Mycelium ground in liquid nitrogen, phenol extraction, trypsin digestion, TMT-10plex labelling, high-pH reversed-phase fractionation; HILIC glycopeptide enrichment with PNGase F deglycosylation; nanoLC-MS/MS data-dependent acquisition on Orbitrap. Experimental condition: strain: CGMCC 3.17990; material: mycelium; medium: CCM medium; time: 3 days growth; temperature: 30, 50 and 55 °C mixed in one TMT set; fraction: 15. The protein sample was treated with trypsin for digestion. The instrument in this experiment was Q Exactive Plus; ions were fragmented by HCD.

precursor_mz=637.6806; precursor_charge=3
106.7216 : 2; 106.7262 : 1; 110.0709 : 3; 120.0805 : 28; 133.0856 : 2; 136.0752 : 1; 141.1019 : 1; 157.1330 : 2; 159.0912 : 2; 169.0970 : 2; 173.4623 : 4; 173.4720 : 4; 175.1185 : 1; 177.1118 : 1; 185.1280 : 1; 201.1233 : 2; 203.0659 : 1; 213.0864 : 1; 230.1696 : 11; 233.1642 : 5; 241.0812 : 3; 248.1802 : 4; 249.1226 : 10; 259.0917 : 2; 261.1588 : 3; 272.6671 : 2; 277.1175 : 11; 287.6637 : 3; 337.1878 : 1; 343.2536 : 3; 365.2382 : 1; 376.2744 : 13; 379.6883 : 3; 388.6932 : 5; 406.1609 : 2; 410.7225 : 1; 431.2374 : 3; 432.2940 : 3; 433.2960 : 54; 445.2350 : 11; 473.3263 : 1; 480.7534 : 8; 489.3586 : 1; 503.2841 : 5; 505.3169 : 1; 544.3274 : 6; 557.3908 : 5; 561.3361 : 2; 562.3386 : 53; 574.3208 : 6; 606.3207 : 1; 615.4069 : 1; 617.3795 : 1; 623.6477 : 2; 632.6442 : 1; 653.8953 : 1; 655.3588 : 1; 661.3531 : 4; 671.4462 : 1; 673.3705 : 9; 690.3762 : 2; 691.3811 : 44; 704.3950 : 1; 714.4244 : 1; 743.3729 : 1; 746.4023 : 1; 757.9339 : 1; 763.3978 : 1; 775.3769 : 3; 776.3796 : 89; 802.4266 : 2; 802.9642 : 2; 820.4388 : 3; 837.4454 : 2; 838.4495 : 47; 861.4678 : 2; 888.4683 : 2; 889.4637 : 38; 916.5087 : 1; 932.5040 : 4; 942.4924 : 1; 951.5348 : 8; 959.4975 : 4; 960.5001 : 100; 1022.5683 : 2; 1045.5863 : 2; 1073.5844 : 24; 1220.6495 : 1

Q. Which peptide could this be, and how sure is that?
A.
#1 [+229.1629]-LC[+57.0215]ASDIAIFEEGK[+229.1629] (0.99)

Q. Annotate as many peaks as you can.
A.
mz,ion
376.2744,y_1
433.2960,y_2
562.3386,y_3
691.3811,y_4
838.4495,y_5
951.5348,y_6
1022.5683,y_7
343.2536,b_1
503.2841,b_2
574.3208,b_3
661.3531,b_4
776.3796,b_5
889.4637,b_6
960.5001,b_7
1073.5844,b_8
1220.6495,b_9
544.3274,y_3-H2O
272.6671,y_3-H2O++
673.3705,y_4-H2O
337.1878,y_4-H2O++
820.4388,y_5-H2O
410.7225,y_5-H2O++
942.4924,b_7-H2O
861.4678,a_6
932.5040,a_7
1045.5863,a_8
157.1330,internal IA-CO
185.1280,internal IA
203.0659,internal SD
233.1642,internal IF-CO
241.0812,internal EE-H2O
249.1226,internal FE-CO
259.0917,internal EE
261.1588,internal IF
277.1175,internal FE
406.1609,internal FEE
120.0805,imm. F
230.1696,cleaved tag